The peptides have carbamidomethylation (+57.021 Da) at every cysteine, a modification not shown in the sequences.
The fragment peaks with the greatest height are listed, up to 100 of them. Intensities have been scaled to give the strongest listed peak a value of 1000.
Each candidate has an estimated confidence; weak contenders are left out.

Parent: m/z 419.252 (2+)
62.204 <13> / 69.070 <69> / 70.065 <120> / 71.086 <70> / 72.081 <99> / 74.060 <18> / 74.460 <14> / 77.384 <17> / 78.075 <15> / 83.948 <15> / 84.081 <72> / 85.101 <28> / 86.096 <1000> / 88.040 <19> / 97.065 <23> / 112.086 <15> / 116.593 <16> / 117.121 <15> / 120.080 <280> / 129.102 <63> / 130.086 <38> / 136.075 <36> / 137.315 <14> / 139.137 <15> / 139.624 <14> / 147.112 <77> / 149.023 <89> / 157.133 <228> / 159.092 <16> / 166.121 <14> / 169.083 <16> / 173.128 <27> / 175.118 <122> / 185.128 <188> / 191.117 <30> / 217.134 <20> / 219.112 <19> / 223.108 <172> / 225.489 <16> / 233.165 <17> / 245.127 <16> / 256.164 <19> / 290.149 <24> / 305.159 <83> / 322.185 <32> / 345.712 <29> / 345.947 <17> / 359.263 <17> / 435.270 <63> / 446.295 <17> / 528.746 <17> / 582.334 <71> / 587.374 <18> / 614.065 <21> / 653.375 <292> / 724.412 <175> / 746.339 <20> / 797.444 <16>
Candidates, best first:
  IAAFIFR | 99%
Modified residues: none
Formula: C42H64N10O8
Cleavages seen: 6 of 6
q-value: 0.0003
Protein's organism: Mytilus edulis
Neutral mass: 836.489 Da
Ion assignments:
ion	m/z
y1 +R	175.118
y2 +F	322.185
y3 +I	435.270
y4 +F	582.334
y5 +A	653.375
y6 +A	724.412
b2 +IA	185.128
b3 +A	256.164
y2-NH3	305.159
a2	157.133
int AF-CO	191.117
int AF	219.112
int AAF	290.149
Imm-L/I	86.096
Imm-R-NH3	112.086
Imm-F	120.080

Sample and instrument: Sample from Mytilus edulis. The sample: material: digestive gland mitochondria; extract: phosphoprotein enrichment; treatment: normoxic control. The proteins underwent trypsin digestion. The instrument was Q Exactive.